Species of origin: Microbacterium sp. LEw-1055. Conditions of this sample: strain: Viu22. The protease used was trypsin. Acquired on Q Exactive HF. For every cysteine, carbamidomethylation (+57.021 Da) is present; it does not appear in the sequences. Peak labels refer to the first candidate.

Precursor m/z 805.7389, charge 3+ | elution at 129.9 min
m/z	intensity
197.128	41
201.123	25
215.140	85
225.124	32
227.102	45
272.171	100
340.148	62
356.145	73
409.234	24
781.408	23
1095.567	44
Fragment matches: 272.171 y2+ +PR | 409.234 y3+ +H | 781.408 y6+ +SVW | 1095.567 y10+ | 225.124 b2-H2O+ | 340.148 b3-H2O+ | 215.140 a2+ | 201.123 int LS | 227.102 int PE | 356.145 int PEE
Best hit: ELDLFSFPEEIGSGLSVWHPR
Est. probability: 60%